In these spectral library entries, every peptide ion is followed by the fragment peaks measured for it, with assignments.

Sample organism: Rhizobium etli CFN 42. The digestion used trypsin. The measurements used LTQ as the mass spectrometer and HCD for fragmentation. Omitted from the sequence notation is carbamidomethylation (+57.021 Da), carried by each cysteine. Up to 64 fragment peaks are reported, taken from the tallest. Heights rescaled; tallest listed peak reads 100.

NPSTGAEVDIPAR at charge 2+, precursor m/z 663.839
110.0720(11);
129.1109(13);
175.1199(11) = y1;
178.2605(23);
178.2704(6);
184.1090(12) = a2;
195.0773(12) = b2-17;
200.1040(11);
200.1403(34);
212.1039(36) = b2;
228.1354(53);
245.2062(9);
255.1461(6);
263.1155(7);
264.0993(8);
265.0832(7);
268.1303(6);
272.1729(13);
281.1256(14) = b3-18;
282.1099(10) = b3-17;
299.1366(8) = b3;
299.1728(7);
326.1836(6) = y3-17;
328.1632(43);
343.2104(46) = y3;
357.1785(33);
364.1634(14);
382.1741(12) = b4-18;
386.2165(7);
399.2369(7);
422.1697(6);
427.2316(22);
435.7350(24) = y8(2+);
440.1799(11) = b5-17;
456.2485(7);
456.2949(56) = y4;
457.2534(14);
464.2522(8) = y9(2+);
485.2704(10);
498.2694(14);
540.7854(8);
549.7911(8);
570.3386(22);
571.3212(28) = y5;
593.3079(10);
606.8175(26) = y12(2+);
611.3247(9);
636.8232(17);
646.3254(10);
646.8147(9);
654.8399(21) = prec-18(2+);
670.3915(29) = y6;
733.4026(53);
756.3676(9);
799.4342(40) = y7;
870.4643(100) = y8;
927.4935(86) = y9;
969.5311(31);
989.4618(6);
1010.5280(6) = y10-18;
1028.5413(69) = y10;
1053.4595(7);
1098.5723(31);
1115.5743(43) = y11
Estimated confidence: 0.98

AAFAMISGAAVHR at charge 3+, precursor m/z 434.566
110.0719(13) = H immonium;
115.0873(22) = a2;
120.0815(79) = F immonium;
127.0874(7);
129.1109(26);
136.0765(5);
143.0823(14) = b2;
158.0931(5) = y1-17;
171.1135(3) = internal-AV;
172.1162(4);
173.1296(5) = internal-IS-28;
175.0910(11) = internal-AM-28;
175.1199(37) = y1;
178.2617(19);
187.0873(3);
191.1189(25) = internal-AF-28;
197.1293(3);
201.1246(5) = internal-IS;
203.0859(8) = internal-AM;
216.0986(3) = internal-SGA;
217.0830(8);
217.1379(28) = internal-MI-28;
219.1138(24) = internal-AF;
233.1660(19);
234.1095(3);
245.1315(9) = internal-MI;
249.1239(3);
261.1608(8);
287.1361(3) = internal-SGAA;
288.1200(7);
290.1512(16) = b3;
295.1523(3) = y2-17;
303.2034(6);
305.1335(6);
305.6758(2) = y6(2+);
312.1799(9) = y2;
326.1377(5);
349.1924(9) = y7(2+);
350.1550(10) = internal-FAM;
361.1880(3) = b4;
371.2410(4);
378.2261(6);
405.7350(8) = y8(2+);
411.2485(7) = y3;
424.7673(4);
442.2779(4);
471.2549(4) = y9(2+);
482.2853(13) = y4;
487.2778(3);
506.3141(10);
506.7721(3) = y10(2+);
507.3162(12);
553.3223(8) = y5;
605.3831(12);
606.3860(25);
610.3445(31) = y6;
625.3807(3);
658.3881(4);
697.3769(100) = y7;
753.4571(8);
770.3838(6);
810.4617(33) = y8;
941.5021(7) = y9;
1012.5367(4) = y10
Estimated confidence: 0.99

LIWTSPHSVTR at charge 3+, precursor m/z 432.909
110.0719(13) = H immonium;
118.0692(22);
120.0815(11);
129.1109(40);
130.0659(12);
136.0765(35);
141.1030(9);
158.0932(6) = y1-17;
159.0926(49) = W immonium;
170.0608(6);
175.1200(37) = y1;
178.2650(42);
185.1656(8);
199.1814(100) = a2;
227.1764(15) = b2;
233.1296(27);
235.1201(6) = internal-PH;
246.1572(6);
249.1609(24);
253.0986(6);
259.2221(15);
260.1400(7) = internal-WT-28;
261.1242(7);
263.1406(6);
270.1256(8) = internal-WT-18;
271.1091(7);
287.2169(7);
288.1364(8) = internal-WT;
288.2037(7);
291.1626(6) = y5-18(2+);
300.1687(35) = y5(2+);
321.1916(9);
339.6893(6) = y6-18(2+);
348.2452(8);
348.6945(49) = y6(2+);
357.1579(11);
375.2375(6) = y3;
383.2059(12) = y7-18(2+);
392.2104(19) = y7(2+);
401.7587(18);
442.7352(9) = y8(2+);
443.2366(10) = y8(2+) isotope;
462.2697(33) = y4;
474.3051(10);
477.2886(9);
484.3258(11);
518.2562(10);
527.2617(49) = y9-17(2+);
535.7759(19) = y9(2+);
548.3244(11);
573.3724(6);
575.3162(6);
590.3726(44);
599.3275(18) = y5;
604.3147(29);
611.3276(6);
652.3494(7);
657.4522(20);
696.3817(57) = y6;
703.4578(12);
721.4507(25);
767.3793(35);
783.4142(54) = y7;
884.4625(43) = y8
Estimated confidence: 0.99